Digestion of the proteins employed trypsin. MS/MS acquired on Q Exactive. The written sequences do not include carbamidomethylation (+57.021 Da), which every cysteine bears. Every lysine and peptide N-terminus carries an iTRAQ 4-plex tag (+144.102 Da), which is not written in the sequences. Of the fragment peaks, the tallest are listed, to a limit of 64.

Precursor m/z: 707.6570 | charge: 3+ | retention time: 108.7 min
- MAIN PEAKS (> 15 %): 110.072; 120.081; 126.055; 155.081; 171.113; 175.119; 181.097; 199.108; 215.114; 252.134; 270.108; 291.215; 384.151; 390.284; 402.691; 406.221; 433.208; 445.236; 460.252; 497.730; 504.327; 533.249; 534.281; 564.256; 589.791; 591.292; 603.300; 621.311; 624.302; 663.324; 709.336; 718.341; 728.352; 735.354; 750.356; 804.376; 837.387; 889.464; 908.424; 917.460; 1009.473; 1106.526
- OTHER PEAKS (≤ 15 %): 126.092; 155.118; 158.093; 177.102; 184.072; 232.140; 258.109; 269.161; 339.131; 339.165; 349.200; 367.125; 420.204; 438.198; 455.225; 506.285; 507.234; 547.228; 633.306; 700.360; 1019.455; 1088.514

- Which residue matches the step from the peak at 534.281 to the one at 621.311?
  A difference of 87.030 is observed; it matches serine (S), residue mass 87.032.

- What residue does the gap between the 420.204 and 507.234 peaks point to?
  A residue mass of 87.032, that of serine (S), matches the observed gap of 87.030.

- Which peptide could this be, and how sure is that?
  GFGQSNS(ph)LPTASSVGSGMGR (0.99)

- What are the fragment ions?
  175.119  y1
232.140  y2
420.204  y4
507.234  y5
564.256  y6
663.324  y7
750.356  y8
837.387  y9
908.424  y10
1009.473  y11
1106.526  y12
349.200  b2
406.221  b3
534.281  b4
621.311  b5
735.354  b6
158.093  y1-17
215.114  y2-17
547.228  y6-17
1088.514  y12-18
603.300  b5-18
804.376  b7-98
917.460  b8-98
506.285  a4
171.113  internal-PT-28
181.097  internal-PT-18
199.108  internal-PT
120.081  Imm-F

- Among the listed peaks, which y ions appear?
  y1, y2, y4, y5, y6, y7, y8, y9, y10, y11 and y12.